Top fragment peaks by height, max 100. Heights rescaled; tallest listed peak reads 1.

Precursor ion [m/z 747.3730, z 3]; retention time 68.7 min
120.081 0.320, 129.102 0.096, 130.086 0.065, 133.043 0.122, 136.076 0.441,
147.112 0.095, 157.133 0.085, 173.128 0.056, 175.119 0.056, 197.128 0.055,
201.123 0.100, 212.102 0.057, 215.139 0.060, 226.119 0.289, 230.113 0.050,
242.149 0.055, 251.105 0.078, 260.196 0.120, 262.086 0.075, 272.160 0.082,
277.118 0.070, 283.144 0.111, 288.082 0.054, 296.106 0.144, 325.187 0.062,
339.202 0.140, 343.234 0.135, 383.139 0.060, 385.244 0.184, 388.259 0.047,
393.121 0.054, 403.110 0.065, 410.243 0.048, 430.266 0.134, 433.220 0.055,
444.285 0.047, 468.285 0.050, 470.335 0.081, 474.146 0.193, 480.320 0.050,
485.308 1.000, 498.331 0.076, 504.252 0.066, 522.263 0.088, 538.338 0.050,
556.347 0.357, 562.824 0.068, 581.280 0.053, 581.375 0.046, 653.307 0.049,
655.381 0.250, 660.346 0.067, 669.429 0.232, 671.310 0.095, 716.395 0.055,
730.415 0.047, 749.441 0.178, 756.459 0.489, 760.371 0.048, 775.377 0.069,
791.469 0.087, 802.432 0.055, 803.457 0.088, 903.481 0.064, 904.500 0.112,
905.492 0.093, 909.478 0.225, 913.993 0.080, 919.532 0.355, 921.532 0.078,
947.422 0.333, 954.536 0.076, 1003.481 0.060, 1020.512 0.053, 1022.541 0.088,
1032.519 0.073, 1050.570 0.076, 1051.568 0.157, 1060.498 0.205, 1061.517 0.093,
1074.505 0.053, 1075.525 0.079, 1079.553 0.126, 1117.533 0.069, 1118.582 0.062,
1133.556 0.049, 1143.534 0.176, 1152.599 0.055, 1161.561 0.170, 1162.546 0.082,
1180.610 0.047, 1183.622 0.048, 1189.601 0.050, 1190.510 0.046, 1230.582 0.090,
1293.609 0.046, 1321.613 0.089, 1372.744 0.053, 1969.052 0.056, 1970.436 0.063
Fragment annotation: y1 +K (147.112) | y2 +I (260.196) | y3 +Q (388.259) | y4 +P (485.308) | y5 +A (556.347) | y6 +L (669.429) | y7 +S (756.459) | y8 +Y (919.532) | y9 +C[Carbamidomethyl] (1079.553) | y10 +T (1180.610) | b3 +GN[Deamidated]D (288.082) | b6 +QVR (671.310) | b8 +FE (947.422) | b9 +L (1060.498) | b10 +T (1161.561) | b10^2 (581.280) | y1-H2O (129.102) | y1-NH3 (130.086) | y4-NH3 (468.285) | b6-H2O (653.307) | b10-H2O (1143.534) | a10 (1133.556) | int SL-CO (173.128) | int LT-H2O (197.128) | int SL (201.123) | int LT (215.139) | int PQ (226.119) | int QI (242.149) | int TC[Carbamidomethyl] (262.086) | int SLA (272.160) | int FE (277.118) | int PQI (339.202) | int LAPQ (410.243) | int RFE (433.220) | immonium F (120.081) | immonium C(cam) (133.043) | immonium Y (136.076)
Possible peptides:
1. GN[Deamidated]DQVRFELTC[Carbamidomethyl]YSLAPQIK (very strong, 98%)
Modified residues: deamidation on N2 and carbamidomethylation on C11
Elemental formula: C98H154N26O32S
Calculated monoisotopic mass: 2239.0943 Da
Mass error: +1.3 ppm
Matched intensity: 54%
Cleavages seen: 13 of 18
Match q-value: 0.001
Source protein: Argininosuccinate synthase (Ass1, P16460)
Residues whose order the peaks leave open: G1-D3, Q4-R6, F7-E8

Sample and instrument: Species sampled: Mus musculus. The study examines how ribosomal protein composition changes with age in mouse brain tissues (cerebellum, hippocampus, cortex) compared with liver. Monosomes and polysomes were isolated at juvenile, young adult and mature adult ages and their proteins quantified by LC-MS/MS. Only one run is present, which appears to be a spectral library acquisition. Experimental condition: strain: CD-1 IGS. Digestion was done with trypsin. Spectrometer: Orbitrap Fusion.